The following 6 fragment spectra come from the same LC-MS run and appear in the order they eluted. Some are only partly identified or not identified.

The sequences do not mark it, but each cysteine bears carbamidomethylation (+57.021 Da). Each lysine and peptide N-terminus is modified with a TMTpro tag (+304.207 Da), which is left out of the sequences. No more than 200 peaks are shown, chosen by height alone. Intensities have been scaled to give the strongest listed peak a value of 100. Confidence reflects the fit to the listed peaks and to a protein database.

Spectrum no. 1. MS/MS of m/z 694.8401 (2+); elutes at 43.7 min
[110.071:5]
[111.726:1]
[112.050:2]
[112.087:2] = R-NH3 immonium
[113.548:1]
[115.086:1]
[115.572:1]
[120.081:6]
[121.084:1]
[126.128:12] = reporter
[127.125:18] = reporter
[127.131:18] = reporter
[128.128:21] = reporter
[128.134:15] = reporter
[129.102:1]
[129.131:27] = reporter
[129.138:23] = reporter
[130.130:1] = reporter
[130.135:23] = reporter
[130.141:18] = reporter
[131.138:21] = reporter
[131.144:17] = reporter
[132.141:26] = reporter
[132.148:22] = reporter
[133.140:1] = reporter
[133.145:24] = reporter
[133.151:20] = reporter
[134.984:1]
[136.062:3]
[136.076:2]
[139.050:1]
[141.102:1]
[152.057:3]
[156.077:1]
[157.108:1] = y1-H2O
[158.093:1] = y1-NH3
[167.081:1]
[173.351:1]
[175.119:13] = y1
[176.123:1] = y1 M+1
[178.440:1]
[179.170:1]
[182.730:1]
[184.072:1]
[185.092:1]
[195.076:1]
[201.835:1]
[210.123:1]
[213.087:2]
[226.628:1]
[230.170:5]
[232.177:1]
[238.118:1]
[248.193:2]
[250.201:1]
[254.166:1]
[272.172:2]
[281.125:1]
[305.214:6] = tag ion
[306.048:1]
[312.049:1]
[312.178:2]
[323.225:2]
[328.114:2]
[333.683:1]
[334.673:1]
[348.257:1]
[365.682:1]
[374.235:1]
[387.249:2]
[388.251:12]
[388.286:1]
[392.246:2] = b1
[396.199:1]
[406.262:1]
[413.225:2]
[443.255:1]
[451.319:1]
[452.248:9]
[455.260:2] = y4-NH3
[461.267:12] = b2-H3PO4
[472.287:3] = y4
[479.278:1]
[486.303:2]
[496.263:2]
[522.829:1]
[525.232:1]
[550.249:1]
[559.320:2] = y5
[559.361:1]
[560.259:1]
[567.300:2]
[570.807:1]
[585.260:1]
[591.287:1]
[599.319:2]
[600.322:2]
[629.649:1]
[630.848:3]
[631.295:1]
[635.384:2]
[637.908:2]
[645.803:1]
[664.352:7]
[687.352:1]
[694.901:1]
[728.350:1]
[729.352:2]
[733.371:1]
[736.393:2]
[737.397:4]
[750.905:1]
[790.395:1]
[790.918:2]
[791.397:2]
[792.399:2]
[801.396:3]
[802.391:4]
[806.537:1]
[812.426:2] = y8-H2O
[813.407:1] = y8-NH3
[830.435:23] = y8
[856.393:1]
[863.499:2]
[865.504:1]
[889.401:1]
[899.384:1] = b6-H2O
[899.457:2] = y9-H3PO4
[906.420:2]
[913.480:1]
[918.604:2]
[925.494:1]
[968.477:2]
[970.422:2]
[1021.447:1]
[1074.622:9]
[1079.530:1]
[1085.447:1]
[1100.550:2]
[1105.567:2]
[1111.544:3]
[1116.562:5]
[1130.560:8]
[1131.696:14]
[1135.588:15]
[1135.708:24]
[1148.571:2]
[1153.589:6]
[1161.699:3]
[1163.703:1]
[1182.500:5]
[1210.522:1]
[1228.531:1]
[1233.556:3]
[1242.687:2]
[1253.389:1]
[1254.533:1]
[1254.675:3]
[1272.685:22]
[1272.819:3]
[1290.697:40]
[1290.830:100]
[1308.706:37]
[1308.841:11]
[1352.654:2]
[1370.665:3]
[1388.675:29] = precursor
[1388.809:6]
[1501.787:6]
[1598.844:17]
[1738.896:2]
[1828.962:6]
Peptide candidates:
#1 SS(+79.97)PSSSPSLR (highly likely, 85%)
Error: -0.9 ppm
Cleavages seen: 5 of 9
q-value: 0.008
Order taken from the database: P3-S5, P7-L9

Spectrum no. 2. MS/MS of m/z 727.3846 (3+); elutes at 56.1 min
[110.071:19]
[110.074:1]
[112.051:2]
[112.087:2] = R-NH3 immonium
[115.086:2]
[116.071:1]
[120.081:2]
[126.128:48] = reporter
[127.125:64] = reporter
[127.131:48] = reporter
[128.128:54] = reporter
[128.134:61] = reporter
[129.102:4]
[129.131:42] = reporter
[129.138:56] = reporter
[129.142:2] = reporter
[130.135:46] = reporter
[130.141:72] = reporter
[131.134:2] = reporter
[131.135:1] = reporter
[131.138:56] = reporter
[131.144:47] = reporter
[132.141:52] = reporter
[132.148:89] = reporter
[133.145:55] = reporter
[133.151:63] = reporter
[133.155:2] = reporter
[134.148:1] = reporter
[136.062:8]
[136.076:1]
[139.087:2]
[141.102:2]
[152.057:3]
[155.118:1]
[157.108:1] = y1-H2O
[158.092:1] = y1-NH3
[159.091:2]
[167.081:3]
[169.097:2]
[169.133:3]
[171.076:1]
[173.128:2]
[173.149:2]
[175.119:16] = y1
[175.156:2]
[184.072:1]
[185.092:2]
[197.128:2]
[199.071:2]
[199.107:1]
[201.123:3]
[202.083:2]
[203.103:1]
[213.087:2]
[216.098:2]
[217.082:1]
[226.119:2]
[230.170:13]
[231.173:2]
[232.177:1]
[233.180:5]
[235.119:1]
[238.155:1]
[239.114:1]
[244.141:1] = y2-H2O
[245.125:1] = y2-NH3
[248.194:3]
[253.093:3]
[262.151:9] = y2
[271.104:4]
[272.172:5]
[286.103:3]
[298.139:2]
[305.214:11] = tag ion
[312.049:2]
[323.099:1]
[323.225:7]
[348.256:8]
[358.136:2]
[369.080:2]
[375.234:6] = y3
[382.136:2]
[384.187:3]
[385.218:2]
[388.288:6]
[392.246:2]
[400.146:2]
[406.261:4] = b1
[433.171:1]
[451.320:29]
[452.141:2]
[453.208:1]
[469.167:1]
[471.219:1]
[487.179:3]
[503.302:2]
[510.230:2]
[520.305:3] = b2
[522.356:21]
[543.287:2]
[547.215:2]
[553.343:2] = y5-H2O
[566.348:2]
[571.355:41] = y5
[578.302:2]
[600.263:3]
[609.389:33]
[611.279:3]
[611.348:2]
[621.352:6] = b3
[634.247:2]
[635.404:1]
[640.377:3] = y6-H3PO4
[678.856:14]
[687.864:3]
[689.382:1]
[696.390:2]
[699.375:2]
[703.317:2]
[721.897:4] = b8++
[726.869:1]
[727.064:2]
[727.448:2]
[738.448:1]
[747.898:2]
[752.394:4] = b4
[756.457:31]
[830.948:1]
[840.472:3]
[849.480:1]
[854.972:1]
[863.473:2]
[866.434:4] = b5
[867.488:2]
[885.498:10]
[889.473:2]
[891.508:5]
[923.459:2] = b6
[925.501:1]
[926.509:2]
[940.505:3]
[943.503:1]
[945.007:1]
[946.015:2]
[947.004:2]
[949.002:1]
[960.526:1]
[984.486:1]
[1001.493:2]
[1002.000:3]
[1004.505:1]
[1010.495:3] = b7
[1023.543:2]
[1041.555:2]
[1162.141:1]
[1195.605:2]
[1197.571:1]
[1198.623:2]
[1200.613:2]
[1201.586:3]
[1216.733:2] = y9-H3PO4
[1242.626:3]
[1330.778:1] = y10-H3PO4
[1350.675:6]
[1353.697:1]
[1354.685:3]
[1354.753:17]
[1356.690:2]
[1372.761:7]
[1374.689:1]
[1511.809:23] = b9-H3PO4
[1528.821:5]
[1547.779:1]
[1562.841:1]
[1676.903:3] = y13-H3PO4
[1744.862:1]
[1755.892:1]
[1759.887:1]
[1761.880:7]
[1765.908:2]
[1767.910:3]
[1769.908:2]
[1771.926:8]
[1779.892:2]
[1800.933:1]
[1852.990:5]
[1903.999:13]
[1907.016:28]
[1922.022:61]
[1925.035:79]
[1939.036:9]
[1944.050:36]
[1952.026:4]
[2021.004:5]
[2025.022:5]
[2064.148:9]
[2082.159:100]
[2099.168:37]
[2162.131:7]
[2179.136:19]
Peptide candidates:
#1 TNTMNGSKS(+79.97)PVISR (highly likely, 90%)
Error: +0.1 ppm
Cleavages seen: 12 of 13
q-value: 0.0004
Order taken from the database: P10-V11

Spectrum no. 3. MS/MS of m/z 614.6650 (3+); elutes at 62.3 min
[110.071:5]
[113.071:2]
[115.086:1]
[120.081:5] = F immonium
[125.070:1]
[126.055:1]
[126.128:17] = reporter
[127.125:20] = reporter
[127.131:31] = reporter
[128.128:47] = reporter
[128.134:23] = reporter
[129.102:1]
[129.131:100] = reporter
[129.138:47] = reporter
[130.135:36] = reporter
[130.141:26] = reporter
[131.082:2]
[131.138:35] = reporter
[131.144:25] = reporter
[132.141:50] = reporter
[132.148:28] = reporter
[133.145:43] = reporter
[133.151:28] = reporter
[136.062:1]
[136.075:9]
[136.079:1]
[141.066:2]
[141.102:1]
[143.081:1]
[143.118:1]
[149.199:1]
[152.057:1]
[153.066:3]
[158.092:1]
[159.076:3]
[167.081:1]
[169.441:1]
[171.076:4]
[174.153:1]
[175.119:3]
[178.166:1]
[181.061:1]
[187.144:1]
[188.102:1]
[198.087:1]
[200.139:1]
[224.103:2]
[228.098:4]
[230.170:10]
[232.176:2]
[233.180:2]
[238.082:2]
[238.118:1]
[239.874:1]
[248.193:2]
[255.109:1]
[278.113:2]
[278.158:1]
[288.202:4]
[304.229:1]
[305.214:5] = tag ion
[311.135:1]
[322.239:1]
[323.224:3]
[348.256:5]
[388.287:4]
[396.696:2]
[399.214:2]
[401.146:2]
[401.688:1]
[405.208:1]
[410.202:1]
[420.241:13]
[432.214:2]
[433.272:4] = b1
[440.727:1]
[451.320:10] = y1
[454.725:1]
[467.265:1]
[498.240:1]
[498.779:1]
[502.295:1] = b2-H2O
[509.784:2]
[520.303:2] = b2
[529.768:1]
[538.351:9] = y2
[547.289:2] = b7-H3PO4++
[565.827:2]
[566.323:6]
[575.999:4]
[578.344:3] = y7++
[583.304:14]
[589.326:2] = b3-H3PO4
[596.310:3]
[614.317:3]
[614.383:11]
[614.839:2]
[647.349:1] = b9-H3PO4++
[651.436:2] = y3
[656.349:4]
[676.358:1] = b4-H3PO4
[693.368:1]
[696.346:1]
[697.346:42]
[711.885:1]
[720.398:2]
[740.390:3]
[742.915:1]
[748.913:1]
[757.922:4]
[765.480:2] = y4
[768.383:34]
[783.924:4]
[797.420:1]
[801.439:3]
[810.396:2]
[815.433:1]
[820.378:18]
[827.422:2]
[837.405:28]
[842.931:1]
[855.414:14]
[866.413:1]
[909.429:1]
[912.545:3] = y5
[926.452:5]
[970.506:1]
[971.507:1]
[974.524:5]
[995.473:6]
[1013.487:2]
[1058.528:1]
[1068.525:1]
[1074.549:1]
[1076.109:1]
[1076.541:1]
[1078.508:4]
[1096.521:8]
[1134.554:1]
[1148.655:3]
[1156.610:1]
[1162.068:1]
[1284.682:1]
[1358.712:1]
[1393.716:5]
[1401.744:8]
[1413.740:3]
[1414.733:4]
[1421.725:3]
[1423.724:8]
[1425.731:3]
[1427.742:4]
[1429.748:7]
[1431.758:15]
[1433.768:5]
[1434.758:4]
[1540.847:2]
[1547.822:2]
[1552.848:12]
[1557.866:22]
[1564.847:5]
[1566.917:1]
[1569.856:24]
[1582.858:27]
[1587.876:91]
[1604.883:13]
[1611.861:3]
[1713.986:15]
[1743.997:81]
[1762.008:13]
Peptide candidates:
#1 QSS(+79.97)SRFNLSK (more likely than not, 80%)

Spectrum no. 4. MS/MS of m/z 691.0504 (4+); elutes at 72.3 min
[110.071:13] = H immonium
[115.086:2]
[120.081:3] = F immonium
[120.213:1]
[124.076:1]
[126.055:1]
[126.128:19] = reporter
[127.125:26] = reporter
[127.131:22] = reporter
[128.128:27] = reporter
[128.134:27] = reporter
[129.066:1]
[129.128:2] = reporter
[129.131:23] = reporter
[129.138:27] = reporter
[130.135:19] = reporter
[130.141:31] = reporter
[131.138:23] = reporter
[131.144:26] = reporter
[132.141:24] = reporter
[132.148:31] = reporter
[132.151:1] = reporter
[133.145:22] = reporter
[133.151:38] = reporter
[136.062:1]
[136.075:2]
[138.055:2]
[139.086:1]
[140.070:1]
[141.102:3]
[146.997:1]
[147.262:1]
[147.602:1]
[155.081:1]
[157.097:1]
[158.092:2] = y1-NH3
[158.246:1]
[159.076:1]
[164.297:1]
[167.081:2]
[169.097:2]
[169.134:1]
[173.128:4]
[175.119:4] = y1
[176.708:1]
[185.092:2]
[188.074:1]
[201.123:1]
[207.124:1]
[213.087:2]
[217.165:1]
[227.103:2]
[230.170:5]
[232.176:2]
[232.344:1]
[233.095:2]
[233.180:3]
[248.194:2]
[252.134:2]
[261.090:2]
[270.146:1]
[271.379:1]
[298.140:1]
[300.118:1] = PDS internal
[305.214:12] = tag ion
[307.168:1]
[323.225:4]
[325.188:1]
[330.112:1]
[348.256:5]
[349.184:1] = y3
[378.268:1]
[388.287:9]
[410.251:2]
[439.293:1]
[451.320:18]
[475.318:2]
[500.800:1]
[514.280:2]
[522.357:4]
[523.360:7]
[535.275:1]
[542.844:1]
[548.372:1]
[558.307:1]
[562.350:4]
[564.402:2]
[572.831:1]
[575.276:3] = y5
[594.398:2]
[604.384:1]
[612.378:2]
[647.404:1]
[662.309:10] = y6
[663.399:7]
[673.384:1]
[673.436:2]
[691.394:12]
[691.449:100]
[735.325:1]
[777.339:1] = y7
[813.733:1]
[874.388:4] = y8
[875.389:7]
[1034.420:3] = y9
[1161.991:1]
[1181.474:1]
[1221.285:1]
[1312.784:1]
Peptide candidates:
#1 MES(+79.97)VELDTPGHFCPDSPESSR (about even, 55%)
#2 MESVELDT(+79.97)PGHFCPDSPESSR (less likely, 35%)

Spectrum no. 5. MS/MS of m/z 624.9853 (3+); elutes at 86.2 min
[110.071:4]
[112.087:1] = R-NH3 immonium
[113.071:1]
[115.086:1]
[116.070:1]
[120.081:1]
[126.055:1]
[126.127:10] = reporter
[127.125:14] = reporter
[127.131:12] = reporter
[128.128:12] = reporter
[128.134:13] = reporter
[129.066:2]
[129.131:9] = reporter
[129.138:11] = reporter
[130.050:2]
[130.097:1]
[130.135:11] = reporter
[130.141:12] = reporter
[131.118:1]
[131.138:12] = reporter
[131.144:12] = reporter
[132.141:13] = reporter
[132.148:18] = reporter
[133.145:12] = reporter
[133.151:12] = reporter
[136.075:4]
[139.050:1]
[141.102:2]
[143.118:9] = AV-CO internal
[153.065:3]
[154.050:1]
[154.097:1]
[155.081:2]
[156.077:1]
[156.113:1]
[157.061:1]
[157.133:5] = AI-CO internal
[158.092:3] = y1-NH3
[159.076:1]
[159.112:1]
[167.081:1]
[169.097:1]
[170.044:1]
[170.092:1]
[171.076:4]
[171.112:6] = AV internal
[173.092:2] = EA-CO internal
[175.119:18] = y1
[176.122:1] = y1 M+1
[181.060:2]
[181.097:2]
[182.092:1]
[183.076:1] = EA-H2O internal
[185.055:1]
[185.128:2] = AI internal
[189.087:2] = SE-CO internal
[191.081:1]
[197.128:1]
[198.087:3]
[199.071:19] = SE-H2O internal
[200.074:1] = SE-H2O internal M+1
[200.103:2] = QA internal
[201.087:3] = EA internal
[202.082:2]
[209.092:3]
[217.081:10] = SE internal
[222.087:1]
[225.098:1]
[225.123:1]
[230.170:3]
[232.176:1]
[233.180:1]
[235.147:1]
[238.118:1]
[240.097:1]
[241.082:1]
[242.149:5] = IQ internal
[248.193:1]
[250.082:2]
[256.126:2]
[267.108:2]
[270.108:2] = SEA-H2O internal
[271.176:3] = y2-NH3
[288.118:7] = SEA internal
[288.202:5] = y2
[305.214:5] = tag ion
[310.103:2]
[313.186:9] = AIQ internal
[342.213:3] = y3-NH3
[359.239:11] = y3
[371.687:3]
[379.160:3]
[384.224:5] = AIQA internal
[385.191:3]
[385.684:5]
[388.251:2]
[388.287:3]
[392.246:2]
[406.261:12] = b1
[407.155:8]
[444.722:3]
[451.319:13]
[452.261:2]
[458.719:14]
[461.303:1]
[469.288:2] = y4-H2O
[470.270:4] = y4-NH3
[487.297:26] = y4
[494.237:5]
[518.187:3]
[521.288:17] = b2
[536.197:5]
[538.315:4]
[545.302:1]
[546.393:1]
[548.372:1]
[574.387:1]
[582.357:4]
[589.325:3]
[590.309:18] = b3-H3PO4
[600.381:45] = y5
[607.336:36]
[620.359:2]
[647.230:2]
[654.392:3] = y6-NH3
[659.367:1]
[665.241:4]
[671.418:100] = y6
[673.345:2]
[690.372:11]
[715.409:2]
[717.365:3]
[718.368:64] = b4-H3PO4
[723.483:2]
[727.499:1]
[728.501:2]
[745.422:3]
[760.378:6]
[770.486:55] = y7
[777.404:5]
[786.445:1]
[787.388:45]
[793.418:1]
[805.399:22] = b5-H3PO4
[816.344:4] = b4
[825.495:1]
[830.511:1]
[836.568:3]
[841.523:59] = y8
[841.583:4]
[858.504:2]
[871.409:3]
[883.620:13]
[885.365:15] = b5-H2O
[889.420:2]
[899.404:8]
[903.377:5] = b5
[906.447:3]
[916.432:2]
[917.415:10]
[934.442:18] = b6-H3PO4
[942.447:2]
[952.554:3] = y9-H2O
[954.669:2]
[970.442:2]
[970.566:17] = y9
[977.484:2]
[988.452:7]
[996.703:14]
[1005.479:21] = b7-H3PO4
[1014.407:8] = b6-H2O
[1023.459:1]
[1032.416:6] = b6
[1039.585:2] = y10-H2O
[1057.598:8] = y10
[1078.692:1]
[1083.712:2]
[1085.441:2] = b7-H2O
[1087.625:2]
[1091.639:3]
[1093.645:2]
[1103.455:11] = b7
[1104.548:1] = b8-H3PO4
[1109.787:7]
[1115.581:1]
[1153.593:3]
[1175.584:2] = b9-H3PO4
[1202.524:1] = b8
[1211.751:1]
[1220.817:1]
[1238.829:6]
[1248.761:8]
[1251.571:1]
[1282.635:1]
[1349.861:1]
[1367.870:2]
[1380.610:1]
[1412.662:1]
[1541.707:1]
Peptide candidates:
#1 TDS(+79.97)QSEAVAIQAIR (almost certain, 99%)
Error: +1.4 ppm
Cleavages seen: 12 of 13
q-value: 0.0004
Order taken from the database: S3-Q4

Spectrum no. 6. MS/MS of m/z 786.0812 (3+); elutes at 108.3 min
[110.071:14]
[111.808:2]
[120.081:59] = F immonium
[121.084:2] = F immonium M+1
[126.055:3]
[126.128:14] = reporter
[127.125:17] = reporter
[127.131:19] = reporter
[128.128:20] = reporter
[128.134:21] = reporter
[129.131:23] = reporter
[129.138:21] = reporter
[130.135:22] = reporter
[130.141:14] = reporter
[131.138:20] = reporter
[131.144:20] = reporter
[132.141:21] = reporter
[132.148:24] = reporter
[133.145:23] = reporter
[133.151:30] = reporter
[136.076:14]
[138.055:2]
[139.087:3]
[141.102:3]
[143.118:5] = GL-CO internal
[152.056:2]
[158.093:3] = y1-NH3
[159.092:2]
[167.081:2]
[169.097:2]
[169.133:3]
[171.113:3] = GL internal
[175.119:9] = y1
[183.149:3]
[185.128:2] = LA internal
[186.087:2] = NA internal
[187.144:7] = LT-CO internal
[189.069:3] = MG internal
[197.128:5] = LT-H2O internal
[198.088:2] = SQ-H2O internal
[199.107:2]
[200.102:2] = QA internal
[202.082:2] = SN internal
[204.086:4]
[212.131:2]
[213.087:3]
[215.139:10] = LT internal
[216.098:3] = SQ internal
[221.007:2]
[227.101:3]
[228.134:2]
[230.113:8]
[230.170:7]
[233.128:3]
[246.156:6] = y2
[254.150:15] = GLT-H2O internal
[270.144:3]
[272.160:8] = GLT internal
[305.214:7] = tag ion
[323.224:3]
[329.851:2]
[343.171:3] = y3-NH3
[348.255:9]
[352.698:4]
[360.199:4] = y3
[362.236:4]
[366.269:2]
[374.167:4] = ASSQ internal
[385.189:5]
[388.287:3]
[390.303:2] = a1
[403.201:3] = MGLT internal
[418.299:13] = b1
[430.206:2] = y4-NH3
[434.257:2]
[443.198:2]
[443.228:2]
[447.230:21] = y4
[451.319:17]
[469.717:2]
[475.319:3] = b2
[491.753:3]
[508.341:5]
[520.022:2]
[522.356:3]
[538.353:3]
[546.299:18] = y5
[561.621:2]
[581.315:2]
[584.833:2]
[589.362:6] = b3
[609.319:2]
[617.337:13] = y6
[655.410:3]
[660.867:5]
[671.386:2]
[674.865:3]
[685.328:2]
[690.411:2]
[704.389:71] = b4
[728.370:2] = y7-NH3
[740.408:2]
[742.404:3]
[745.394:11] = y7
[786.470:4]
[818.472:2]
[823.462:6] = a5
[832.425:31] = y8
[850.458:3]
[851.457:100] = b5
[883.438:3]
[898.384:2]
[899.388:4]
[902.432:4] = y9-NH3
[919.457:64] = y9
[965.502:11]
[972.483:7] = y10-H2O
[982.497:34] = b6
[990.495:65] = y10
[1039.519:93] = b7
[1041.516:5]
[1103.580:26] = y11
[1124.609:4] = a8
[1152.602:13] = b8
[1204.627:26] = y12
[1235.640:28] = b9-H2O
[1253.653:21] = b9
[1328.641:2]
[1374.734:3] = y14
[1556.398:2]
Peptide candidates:
#1 LGNDFMGLTLASSQAVSNAR (almost certain, 99%)
Error: +1.7 ppm
Cleavages seen: 19 of 19
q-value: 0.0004
Order taken from the database: none

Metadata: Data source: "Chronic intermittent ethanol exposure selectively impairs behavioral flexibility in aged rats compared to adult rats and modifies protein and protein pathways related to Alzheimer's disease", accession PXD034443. The biological source of the sample is Rattus norvegicus. Recorded for this sample: material: hippocampus; time: aged (70 weeks old at start); extract: phosphopeptide enrichment; tmt mix: ethanol gavage and water gavage rats; fraction: 4. Digestion was done with trypsin. Acquired on Q Exactive HF.